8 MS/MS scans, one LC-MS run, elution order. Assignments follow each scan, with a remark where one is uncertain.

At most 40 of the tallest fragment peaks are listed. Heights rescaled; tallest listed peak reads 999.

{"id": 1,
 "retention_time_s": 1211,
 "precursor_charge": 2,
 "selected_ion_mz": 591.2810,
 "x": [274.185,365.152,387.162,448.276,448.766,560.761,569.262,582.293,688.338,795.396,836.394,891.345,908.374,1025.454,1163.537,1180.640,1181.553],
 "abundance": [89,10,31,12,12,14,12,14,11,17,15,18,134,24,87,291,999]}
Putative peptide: RDDGTTFDVR
Conf.: fair, 80%
Labelled peaks:
274.19  y2+
795.40  y7+
1025.45  y9+
387.16  b3+
908.37  b8+
891.35  b8-NH3+
1181.55  p+

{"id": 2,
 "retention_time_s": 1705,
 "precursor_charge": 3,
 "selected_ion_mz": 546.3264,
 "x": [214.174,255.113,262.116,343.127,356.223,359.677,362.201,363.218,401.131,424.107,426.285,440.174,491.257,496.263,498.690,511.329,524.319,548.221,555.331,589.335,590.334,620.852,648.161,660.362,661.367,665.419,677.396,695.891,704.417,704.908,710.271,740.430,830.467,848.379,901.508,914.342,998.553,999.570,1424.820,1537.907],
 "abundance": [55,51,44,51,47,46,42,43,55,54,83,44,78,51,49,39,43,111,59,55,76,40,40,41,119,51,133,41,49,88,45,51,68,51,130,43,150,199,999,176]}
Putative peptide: VLALNKPAGLAVQGGTK
Conf.: firm, 99%
Labelled peaks:
362.20  y4+
589.34  y6+
660.36  y7+
830.47  y9+
901.51  y10+
998.55  y11+
620.85  y13++
677.40  y14++
1424.82  y15+
1537.91  y16+
511.33  b5+

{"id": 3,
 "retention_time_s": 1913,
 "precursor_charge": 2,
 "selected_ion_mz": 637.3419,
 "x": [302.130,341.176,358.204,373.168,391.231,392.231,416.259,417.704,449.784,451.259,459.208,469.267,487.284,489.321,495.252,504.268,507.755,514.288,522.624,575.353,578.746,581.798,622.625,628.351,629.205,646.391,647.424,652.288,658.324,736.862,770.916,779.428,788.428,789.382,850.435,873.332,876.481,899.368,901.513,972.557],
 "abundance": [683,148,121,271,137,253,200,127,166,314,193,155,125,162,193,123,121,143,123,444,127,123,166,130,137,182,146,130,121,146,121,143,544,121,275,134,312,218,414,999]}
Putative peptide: APASAPPPVLAPAD
Conf.: fair, 80%
Labelled peaks:
302.13  y3+
373.17  y4+
779.43  y8+
876.48  y9+
495.25  b6+
788.43  b9+
901.51  b10+
972.56  b11+
391.23  internal PPPV
575.35  internal PPPVLA

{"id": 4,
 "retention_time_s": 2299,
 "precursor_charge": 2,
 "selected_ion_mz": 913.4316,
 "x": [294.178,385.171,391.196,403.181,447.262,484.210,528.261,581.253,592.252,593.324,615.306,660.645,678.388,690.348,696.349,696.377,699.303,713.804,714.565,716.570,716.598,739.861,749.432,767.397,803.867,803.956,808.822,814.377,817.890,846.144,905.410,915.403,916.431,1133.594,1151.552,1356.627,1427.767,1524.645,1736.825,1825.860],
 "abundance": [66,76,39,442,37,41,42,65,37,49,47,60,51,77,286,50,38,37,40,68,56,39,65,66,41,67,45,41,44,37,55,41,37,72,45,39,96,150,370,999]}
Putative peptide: APVEGEDFDVGHGDVVIA
Conf.: tentative, 50%
Labelled peaks:
767.40  y8+
1524.65  b15+
1736.83  b17+
1825.86  p+

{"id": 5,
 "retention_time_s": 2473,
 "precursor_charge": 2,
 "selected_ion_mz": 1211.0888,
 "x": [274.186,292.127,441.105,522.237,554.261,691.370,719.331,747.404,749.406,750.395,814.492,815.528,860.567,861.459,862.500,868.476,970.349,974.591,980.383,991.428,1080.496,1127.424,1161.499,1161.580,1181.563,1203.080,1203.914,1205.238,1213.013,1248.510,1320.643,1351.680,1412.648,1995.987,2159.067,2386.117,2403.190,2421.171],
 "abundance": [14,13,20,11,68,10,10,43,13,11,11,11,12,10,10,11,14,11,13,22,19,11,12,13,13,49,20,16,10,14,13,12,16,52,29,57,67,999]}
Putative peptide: VYYQYGNTNGSNSLLGDTSLVR
Conf.: tentative, 60%
Labelled peaks:
274.19  y2+
747.40  y7+
1995.99  y19+
2159.07  y20+
1161.58  y21++
554.26  b4+
2421.17  p+

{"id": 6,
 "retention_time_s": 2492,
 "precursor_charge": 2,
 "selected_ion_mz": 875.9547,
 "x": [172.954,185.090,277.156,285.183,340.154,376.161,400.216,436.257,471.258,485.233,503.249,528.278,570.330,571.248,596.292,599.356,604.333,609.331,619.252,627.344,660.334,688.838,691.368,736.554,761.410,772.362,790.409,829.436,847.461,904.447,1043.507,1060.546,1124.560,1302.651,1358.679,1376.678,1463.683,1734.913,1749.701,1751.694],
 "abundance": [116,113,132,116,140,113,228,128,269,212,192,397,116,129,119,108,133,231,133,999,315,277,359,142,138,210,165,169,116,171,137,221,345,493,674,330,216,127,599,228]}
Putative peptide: GAISAAGVYNGVSATGVSIG
Conf.: good, 90%
Labelled peaks:
604.33  y7+
691.37  y8+
847.46  y10+
1124.56  y12+
400.22  b5+
471.26  b6+
528.28  b7+
627.34  b8+
790.41  b9+
904.45  b10+
1060.55  b12+
1376.68  b16+
829.44  y10-H2O+
609.33  b8-H2O+
1043.51  b12-NH3+
1302.65  b15-NH3+
1358.68  b16-H2O+
599.36  a8+

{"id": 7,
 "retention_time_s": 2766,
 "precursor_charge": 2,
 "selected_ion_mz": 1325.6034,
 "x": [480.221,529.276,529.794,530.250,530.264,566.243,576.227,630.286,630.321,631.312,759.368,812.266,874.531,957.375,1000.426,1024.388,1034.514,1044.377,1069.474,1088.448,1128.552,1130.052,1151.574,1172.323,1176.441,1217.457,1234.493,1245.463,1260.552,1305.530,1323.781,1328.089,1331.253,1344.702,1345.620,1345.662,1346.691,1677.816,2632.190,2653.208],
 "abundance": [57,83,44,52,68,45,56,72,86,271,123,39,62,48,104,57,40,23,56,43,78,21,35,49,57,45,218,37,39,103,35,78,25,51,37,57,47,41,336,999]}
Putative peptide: YDDTVDTYNFAPVNYIQ(+0.98)TPQER
Conf.: tentative, 45%
Other possibilities: YDDTVDTYNFAPVNYIQTPQER at M+1 - speculative, 25%; YDDTVDTYNFAPVNYIQTPQ(+0.98)ER - speculative, 15%; YDDTVDTYNFAPVN(+0.98)YIQTPQER - speculative, 5%
Labelled peaks (first sequence):
529.28  y4+
630.32  y5+
759.37  y6+
1345.66  y11+
1677.82  y14+
1234.49  b10+
1305.53  b11+
576.23  b5-H2O+
1217.46  b10-NH3+

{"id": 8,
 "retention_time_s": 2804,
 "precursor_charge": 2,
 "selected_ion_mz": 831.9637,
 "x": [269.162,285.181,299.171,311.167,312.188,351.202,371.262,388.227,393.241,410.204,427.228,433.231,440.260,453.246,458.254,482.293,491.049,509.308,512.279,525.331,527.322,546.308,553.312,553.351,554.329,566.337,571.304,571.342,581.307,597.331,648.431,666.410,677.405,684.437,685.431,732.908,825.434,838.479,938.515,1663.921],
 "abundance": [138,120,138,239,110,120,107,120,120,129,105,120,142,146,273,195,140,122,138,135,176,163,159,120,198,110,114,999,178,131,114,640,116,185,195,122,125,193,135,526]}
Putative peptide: GAALNAVQIAQ(+0.98)LLHDK
Conf.: tentative, 60%
Labelled peaks:
512.28  y4+
825.43  y7+
938.52  y8+
427.23  b5+
597.33  b7+
838.48  b9+
410.20  b5-NH3+

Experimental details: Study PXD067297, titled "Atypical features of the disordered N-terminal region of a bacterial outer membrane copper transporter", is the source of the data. The specimen is from Caulobacter vibrioides NA1000. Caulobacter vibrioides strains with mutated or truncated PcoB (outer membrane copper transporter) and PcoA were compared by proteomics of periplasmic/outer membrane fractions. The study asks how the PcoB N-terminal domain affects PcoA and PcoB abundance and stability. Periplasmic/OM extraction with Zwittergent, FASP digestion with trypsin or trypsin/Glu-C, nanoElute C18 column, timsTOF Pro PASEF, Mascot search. Proteins were digested with trypsin. Data were collected on timsTOF Pro.